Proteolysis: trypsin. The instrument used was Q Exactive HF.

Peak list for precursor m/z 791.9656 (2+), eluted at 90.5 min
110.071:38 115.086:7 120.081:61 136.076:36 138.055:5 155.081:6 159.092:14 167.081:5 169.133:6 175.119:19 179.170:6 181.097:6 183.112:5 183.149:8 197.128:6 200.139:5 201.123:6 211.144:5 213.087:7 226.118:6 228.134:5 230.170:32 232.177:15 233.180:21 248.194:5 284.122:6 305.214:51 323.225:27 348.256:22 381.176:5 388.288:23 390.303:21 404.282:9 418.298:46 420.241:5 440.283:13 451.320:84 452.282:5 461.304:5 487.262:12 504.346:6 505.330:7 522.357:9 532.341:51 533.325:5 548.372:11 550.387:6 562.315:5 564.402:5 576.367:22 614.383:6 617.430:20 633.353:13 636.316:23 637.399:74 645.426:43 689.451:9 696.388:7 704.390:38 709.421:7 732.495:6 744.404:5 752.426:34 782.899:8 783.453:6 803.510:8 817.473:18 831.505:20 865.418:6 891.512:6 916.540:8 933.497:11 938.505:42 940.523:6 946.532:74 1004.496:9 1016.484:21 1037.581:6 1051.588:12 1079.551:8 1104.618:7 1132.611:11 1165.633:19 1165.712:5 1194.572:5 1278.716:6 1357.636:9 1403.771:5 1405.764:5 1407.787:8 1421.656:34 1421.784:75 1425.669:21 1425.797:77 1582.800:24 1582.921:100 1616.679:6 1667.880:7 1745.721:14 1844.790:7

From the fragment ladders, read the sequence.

Precursor: m/z 791.9656; charge: 2+; neutral mass: 1581.917 Da.

With water plus a proton (19.018) as the starting point, the y ladder from the C-terminus reads:
y1 451.320: +432.302 = K(+304.21)
y2 637.399: +186.079 = W
y3 752.426: +115.027 = D
y4 938.505: +186.079 = W
y5 1051.588: +113.083 = L/I
y6 1165.633: +114.045 = N
Between the last y ion and the whole peptide (MH+): 417.29 = L/I with the terminal +304.21

Reading the b ions from the N-terminus, with a proton (1.007) as the start:
b1 418.298: +417.291 = L/I with the terminal +304.21
b2 532.341: +114.043 = N
b3 645.426: +113.085 = L/I
b4 831.505: +186.079 = W
b5 946.532: +115.027 = D
b6 1132.611: +186.079 = W
Beyond the last b ion, up to the whole peptide (MH+, less water): 432.30 = K(+304.21)

This spectrum was matched to [TMTpro]-LNIWDWK[TMTpro], which has a computed mass of 1581.916 Da. Caveat: nothing in these steps tells L from I.

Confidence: 0.99
Interpreted peaks: {"159.09": "Imm-W", "305.21": "intact tag", "390.30": "a1", "418.30": "b1", "451.32": "y1", "504.35": "a2", "532.34": "b2", "617.43": "a3", "637.40": "y2", "645.43": "b3", "752.43": "y3", "783.45": "parent-NH3++", "803.51": "a4", "831.51": "b4", "938.51": "y4", "946.53": "b5", "1051.59": "y5", "1104.62": "a6", "1132.61": "b6", "1165.63": "y6", "1582.92": "parent"}